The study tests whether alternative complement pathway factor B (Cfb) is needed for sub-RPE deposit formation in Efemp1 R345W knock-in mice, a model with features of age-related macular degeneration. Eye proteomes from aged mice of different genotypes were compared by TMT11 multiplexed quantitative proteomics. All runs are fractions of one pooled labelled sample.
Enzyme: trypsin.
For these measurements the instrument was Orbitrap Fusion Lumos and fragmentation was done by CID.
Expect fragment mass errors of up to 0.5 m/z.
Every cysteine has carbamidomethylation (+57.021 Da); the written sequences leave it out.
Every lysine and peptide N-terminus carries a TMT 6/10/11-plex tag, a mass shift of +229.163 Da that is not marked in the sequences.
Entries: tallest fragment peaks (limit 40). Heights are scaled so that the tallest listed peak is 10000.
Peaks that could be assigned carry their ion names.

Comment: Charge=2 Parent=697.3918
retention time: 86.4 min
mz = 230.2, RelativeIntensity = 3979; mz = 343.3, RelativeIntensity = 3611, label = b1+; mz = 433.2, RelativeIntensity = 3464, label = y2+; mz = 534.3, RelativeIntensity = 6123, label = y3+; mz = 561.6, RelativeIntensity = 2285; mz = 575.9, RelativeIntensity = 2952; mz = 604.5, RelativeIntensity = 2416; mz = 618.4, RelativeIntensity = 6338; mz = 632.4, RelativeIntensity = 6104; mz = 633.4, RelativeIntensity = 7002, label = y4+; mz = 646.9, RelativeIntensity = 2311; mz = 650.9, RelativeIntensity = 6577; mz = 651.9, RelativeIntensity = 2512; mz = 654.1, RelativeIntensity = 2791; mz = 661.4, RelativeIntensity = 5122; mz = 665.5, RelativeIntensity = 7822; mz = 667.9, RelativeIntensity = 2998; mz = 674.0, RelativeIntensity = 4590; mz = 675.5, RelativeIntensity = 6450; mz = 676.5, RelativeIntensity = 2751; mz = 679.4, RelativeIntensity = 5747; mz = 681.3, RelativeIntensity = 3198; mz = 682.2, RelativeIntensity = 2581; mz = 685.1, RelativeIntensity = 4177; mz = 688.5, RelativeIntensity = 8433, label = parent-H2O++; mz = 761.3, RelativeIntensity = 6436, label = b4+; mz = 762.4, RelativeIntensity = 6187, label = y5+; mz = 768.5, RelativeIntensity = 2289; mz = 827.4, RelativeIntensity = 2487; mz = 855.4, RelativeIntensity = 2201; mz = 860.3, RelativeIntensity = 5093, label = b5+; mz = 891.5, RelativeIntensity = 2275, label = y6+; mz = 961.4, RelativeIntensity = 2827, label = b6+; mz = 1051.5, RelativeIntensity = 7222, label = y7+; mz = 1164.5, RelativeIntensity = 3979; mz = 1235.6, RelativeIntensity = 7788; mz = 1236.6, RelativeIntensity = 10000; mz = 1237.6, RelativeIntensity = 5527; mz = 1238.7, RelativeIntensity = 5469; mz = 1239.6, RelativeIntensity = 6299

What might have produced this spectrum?
- LCEEVTGK - 99%

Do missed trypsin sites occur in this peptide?
Zero missed sites.

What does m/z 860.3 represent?
The peak at m/z 860.3 is the ion b5+, which here means the first 5 residues (LCEEV), charge 1+.